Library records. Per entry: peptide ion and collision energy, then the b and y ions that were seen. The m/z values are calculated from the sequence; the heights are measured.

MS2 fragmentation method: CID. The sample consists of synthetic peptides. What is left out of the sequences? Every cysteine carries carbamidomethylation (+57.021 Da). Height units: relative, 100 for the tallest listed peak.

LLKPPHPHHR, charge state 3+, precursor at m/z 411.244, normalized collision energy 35
156.593  1 <y2++>, 175.119  4 <y1+>, 178.139  1 <b3++>, 225.122  1 <y3++>, 227.175  7 <b2+>
273.648  25 <y4++>, 275.192  1 <b5++>, 312.178  3 <y2+>, 342.178  4 <y5++>, 343.721  6 <b6++>
355.270  1 <b3+>, 390.704  4 <y6++>, 439.231  36 <y7++>, 449.237  3 <y3+>, 452.323  1 <b4+>
503.278  100 <y8++>, 529.306  5 <b9++>, 546.290  8 <y4+>, 549.376  1 <b5+>, 559.820  15 <y9++>
683.348  1 <y5+>, 686.435  10 <b6+>, 780.401  1 <y6+>, 877.454  1 <y7+>

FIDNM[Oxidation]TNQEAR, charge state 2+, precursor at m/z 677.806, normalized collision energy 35
246.156  21 <y2+>, 261.160  20 <b2+>, 375.199  30 <y3+>, 376.187  18 <b3+>, 433.195  3 <y7++>
490.217  15 <y8++>, 490.230  15 <b4+>, 503.257  26 <y4+>, 547.730  44 <y9++>, 604.272  13 <y10++>
617.300  36 <y5+>, 637.265  34 <b5+>, 718.348  59 <y6+>, 738.313  6 <b6+>, 852.356  6 <b7+>
865.383  22 <y7+>, 979.426  34 <y8+>, 980.414  24 <b8+>, 1094.453  100 <y9+>, 1109.457  11 <b9+>
1180.494  9 <b10+>, 1207.537  1 <y10+>

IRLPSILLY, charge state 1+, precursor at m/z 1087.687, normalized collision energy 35
383.277  16 <b3+>, 408.249  1 <y3+>, 480.329  2 <b4+>, 521.333  1 <y4+>, 567.361  6 <b5+>
608.365  1 <y5+>, 680.445  10 <b6+>, 705.418  10 <y6+>, 793.529  31 <b7+>, 818.502  13 <y7+>
906.614  100 <b8+>, 974.603  6 <y8+>